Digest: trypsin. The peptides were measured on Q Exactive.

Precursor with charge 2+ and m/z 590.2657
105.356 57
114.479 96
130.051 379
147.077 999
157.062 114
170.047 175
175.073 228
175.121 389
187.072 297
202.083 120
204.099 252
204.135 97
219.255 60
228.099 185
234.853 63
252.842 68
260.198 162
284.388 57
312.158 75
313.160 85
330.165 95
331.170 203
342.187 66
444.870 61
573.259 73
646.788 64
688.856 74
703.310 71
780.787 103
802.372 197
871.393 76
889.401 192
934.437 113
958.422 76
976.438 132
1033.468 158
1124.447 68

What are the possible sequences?
  SSAADRDVSSGQ	0.99

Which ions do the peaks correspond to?
130.051 = y1-NH3 | 147.077 = y1 | 157.062 = b2-H2O | 175.073 = b2 | 187.072 = y2-NH3 | 204.099 = y2 | 228.099 = b3-H2O | 703.310 = b7 | 802.372 = b8 | 871.393 = b9-H2O | 889.401 = b9 | 934.437 = y9 | 958.422 = b10-H2O | 976.438 = b10 | 1033.468 = b11

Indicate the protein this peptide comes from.
Sec-independent protein translocase protein TatCy (tatC2, O05523), residues 243 to 254.